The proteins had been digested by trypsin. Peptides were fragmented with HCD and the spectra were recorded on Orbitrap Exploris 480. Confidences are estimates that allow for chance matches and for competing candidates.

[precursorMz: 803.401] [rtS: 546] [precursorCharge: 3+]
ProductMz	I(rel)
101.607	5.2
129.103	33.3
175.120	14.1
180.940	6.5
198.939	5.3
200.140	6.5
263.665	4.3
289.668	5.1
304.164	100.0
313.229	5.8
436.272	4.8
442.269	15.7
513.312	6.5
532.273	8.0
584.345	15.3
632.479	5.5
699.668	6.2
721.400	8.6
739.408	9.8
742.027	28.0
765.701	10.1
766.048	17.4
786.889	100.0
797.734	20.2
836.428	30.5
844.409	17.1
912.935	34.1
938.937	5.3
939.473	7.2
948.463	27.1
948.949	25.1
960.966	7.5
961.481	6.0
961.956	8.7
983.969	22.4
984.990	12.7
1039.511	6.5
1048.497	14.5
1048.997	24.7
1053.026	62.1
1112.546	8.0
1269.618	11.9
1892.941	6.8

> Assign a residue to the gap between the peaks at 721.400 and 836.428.
Here the gap is 115.028, a match for aspartate (D) with its residue mass of 115.027.

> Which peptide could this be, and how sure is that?
LAKEAAHDPQTVENTRDIDER, probability 0.99

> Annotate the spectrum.
y1 (175.120); y2 (304.164); y4 (532.273); y13^2+ (786.889); y14^2+ (844.409); y15^2+ (912.935); y16^2+ (948.463); y17^2+ (983.969); y18^2+ (1048.497); y19^2+ (1112.546); y19^3+ (742.027); b3 (313.229); b4 (442.269); b5 (513.312); b6 (584.345); b7 (721.400); b8 (836.428); b19^2+ (1053.026); precursor-NH3^3+ (797.734); internal-AK (200.140); y18^2+ M+1 (1048.997)